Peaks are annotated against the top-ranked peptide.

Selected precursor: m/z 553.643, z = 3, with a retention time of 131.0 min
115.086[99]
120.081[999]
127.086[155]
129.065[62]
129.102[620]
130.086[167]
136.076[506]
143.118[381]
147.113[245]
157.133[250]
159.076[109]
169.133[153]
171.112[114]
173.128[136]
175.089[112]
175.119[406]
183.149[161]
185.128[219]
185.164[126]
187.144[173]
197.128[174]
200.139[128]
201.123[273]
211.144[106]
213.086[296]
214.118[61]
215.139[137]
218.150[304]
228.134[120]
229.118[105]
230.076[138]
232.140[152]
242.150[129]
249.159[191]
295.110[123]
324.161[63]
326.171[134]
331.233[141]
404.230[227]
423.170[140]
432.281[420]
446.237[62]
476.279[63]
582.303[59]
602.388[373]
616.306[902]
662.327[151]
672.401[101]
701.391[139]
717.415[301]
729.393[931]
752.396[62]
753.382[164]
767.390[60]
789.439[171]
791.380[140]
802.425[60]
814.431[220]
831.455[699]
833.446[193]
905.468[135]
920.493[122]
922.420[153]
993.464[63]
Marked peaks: y1 +K 147.11; y2 +A 218.15; y3 +I 331.23; y4 +T 432.28; y6 +GI 602.39; y7 +D 717.42; y8 +N 831.46; b4 404.23; b6 +PD 616.31; b7 +I 729.39; y1-18 129.10; y1-17 130.09; y2-18 200.14; y2-17 201.12; y8-17 814.43; internal GA 129.07; internal GI-28 143.12; internal IA-28 157.13; internal GI 171.11; internal IA 185.13; internal IT-28 187.14; internal IT-18 197.13; internal PD 213.09; internal VN 214.12; internal IT 215.14; internal DI 229.12; internal ND 230.08; internal PDI 326.17; imm. F 120.08
Proposed sequence: KFGAPDIVNDGITIAK, probability 99%
Modified residues: none; Calculated mass: 1657.9039 Da; Intensity explained: 65%; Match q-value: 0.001; Residues the ladder does not order: K1-A4, P5-D6, G11-I12

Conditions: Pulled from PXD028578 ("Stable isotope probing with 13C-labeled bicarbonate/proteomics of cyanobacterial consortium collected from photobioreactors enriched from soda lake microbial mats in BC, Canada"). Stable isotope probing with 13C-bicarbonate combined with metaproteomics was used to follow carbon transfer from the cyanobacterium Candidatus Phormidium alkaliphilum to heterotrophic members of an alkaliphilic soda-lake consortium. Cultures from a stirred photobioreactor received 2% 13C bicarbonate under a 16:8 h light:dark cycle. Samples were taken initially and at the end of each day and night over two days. Sample details: organism: cyanobacterial consortium (Candidatus Phormidium alkaliphilum with heterotrophic bacteria); material: cell pellet; treatment: 13C-bicarbonate (2% 13C); setting: stirred photobioreactor, 16:8 h light:dark. The protease here was trypsin. Fragmentation: HCD; instrument: Q Exactive.